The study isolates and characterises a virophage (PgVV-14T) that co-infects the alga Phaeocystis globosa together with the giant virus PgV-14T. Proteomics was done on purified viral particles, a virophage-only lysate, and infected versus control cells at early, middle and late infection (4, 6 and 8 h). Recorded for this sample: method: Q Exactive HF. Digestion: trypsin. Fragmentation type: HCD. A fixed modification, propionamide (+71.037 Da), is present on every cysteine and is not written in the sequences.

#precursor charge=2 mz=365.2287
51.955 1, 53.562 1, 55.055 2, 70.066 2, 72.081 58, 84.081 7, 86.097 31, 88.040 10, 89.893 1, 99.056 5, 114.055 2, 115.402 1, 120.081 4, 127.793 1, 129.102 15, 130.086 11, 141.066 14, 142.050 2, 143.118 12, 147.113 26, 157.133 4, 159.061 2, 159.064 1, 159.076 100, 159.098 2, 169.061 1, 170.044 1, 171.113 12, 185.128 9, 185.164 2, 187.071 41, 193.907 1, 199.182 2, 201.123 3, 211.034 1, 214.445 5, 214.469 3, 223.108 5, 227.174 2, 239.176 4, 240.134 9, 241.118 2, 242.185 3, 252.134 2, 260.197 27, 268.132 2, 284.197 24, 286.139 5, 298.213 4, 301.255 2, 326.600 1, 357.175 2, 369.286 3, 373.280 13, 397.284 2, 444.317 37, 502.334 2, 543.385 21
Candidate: DAVALLK (prob. 0.99)
Explained intensity: 84%
Bonds covered: 5 of 6
Protein match: Large ribosomal subunit protein uL4 C-terminal domain-containing protein (PANT1444_LOCUS7470, A0A7S0EDW9)
Residues the ladder does not order: D1-A2
Annotated peaks:
a2 159.076
immonium V 72.081
b2 187.071
y4 444.317
immonium L/I 86.097
y2 260.197
y1 147.113
int. VAL 284.197
y5 543.385
y1-H2O 129.102
y3 373.280
int. AV-CO 143.118
int. AV 171.113
y1-NH3 130.086
a1 88.040
int. AL 185.128
immonium K-NH3 84.081
b3 286.139
int. AL-CO 157.133
int. ALL 298.213
y2-H2O 242.185
int. LL-CO 199.182
b4 357.175
b3-H2O 268.132
int. LL 227.174
b2-H2O 169.061